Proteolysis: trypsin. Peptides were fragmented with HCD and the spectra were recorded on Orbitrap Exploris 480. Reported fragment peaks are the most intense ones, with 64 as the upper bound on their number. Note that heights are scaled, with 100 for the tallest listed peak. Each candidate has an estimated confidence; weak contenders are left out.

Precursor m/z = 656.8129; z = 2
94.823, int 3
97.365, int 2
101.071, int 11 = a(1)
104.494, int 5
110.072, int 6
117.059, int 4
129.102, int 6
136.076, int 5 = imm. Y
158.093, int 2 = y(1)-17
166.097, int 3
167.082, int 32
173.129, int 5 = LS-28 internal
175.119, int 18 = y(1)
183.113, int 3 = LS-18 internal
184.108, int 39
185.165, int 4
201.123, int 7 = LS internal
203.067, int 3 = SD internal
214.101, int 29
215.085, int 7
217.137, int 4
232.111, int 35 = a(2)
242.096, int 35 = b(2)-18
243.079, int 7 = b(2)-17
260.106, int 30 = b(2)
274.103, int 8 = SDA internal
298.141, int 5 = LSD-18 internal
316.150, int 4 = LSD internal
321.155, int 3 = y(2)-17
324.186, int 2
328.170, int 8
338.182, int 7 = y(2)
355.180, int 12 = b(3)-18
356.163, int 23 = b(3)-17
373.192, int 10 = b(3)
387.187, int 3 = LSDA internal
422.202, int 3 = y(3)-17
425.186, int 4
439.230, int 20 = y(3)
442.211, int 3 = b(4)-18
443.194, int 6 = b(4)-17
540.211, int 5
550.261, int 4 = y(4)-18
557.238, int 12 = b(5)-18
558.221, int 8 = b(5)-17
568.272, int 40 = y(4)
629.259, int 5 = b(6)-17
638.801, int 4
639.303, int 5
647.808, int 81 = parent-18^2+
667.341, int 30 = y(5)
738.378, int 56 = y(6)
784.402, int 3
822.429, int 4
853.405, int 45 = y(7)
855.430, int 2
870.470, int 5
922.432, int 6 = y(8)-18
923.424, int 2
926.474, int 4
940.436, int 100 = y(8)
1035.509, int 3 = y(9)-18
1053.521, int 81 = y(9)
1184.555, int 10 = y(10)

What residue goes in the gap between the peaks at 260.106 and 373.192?
The spacing of 113.086 matches leucine or isoleucine (L/I), whose residue mass is 113.084.

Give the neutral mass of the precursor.
Taking the proton mass 1.00728 off the m/z and then multiplying by 2 gives 1311.611 Da.

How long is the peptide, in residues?
Residues: 11.

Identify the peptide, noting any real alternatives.
1. QMLSDAVETYR (firm, 99%)

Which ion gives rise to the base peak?
Identity of m/z 940.436: y(8) - the last 8 residues (SDAVETYR), charge 1+.

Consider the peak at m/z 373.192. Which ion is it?
m/z 373.192 represents b(3), namely the first 3 residues (QML), charge 1+.

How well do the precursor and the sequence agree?
By calculation the m/z is 656.8137, which means an error of -1.3 ppm.

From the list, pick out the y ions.
y1, y2, y3, y4, y5, y6, y7, y8, y9 and y10.